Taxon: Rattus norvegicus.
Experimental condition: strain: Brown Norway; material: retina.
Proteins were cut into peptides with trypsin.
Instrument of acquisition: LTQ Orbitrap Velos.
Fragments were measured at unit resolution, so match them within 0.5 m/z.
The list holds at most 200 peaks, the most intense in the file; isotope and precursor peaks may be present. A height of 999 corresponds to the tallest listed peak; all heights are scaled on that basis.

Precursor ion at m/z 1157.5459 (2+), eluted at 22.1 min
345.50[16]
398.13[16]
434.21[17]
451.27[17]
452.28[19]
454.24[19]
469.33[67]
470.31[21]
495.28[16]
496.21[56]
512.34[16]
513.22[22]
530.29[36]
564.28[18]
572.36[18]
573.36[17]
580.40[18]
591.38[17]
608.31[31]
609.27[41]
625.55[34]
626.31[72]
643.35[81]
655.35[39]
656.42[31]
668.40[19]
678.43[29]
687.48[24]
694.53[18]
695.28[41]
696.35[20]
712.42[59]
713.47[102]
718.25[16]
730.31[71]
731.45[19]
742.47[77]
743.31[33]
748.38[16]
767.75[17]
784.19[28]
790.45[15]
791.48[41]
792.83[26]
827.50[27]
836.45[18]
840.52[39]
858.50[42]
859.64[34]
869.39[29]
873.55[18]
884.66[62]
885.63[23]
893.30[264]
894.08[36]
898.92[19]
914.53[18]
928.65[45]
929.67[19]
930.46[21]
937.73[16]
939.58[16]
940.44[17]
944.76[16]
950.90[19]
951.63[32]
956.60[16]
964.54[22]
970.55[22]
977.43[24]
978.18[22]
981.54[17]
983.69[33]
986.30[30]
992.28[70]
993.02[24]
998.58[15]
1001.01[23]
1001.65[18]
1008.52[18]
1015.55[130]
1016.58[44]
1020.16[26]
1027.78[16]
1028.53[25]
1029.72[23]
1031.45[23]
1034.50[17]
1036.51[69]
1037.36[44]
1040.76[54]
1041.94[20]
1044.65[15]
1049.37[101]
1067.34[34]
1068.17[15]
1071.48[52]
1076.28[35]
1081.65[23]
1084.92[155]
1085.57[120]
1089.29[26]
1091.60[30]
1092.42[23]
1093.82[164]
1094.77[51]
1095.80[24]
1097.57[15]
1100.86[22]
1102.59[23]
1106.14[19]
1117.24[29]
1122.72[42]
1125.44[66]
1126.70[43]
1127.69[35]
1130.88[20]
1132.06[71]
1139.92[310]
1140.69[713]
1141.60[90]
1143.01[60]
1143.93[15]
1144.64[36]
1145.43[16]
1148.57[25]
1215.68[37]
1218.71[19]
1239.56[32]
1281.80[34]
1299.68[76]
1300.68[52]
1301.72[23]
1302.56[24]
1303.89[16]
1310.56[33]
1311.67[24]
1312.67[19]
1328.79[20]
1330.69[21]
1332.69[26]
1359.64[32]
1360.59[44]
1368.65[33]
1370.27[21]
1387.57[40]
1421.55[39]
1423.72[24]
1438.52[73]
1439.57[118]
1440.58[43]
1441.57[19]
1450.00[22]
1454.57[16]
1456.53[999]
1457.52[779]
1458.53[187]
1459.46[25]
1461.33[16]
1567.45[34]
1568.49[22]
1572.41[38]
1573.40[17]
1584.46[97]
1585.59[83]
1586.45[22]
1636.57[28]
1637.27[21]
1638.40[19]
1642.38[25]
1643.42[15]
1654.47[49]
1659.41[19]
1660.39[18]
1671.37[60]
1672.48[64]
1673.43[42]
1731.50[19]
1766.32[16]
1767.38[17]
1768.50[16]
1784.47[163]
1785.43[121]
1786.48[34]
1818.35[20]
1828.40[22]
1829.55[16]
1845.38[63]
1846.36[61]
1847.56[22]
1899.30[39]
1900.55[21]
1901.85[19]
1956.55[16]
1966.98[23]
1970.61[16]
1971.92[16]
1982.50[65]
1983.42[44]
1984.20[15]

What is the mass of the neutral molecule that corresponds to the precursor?
Result 2313.077 Da; calc: (m/z − 1.00728) × 2.

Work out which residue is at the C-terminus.
Residue: lysine (K).

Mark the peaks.
469.33 is y4 | 655.35 is y5 | 742.47 is y6 | 1015.55 is y8 | 1144.64 is y9 | 1215.68 is y10 | 1302.56 is y11 | 1359.64 is y12 | 1456.53 is y13 | 1584.46 is y14 | 893.30 is y16(2+) | 530.29 is b5 | 643.35 is b6 | 730.31 is b7 | 858.50 is b8 | 1299.68 is b13 | 1049.37 is b19(2+) | 1084.92 is b20(2+) | 1439.57 is y13-NH3 | 513.22 is b5-NH3 | 626.31 is b6-NH3 | 712.42 is b7-H2O | 713.47 is b7-NH3 | 840.52 is b8-H2O | 1368.65 is b14-H2O | 470.31 is y4+i | 731.45 is b7+i | 743.31 is y6+i | 1016.58 is y8+i | 1300.68 is b13+i | 1440.58 is y13-NH3+i | 1457.52 is y13+i | 1585.59 is y14+i

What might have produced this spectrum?
NQTADLSKPGSAESWSWHNAK
ID confidence: 0.99

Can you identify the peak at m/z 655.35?
For m/z 655.35, the assignment is y5: the last 5 residues (WHNAK), charge 1+.